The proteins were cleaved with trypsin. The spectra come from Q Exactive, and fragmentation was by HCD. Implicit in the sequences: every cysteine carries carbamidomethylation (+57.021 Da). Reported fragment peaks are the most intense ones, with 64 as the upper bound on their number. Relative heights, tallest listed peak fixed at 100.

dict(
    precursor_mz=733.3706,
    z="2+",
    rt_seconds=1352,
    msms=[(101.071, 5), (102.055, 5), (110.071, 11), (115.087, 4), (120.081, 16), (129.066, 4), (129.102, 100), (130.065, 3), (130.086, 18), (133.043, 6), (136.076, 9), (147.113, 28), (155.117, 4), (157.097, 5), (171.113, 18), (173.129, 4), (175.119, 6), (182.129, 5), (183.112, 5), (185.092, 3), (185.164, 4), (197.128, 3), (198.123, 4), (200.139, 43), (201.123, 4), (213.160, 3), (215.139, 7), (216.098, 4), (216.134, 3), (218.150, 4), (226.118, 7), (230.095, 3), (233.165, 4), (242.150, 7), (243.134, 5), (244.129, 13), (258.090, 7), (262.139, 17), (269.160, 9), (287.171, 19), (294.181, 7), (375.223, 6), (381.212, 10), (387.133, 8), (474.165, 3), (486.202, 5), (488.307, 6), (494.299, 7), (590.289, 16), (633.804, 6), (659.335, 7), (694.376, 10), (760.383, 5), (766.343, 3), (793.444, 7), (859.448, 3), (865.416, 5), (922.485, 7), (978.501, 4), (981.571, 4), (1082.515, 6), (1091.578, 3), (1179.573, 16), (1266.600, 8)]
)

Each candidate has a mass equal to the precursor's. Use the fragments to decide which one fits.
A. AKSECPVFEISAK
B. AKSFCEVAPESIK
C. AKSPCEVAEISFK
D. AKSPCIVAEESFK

The answer is AKSPCEVAEISFK, option C. Matching the b and y ions to the spectrum gives 10 for A, 7 for B, 14 for C and 11 for D.

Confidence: confident, 99%
Fragment ions: immonium E at 102.06; immonium F at 120.08; y1-H2O at 129.10; y1-NH3 at 130.09; immonium C(cam) at 133.04; y1 at 147.11; int(SP-CO) at 157.10; int(VA) at 171.11; int(IS-CO) at 173.13; b2-H2O at 182.13; b2-NH3 at 183.11; int(SP) at 185.09; int(KS-H2O) at 198.12; b2 at 200.14; int(IS) at 201.12; int(EI-CO) at 215.14; int(KS) at 216.13; int(PC-CO) at 230.10; int(EI) at 243.13; int(PC) at 258.09; b3-H2O at 269.16; b3 at 287.17; y2 at 294.18; y3 at 381.21; int(PCE) at 387.13; int(SPCE) at 474.17; int(PCEV) at 486.20; y4 at 494.30; y10++ at 590.29; y11++ at 633.80; y6 at 694.38; y7 at 793.44; y8 at 922.49; y9 at 1082.52; y10 at 1179.57; y11 at 1266.60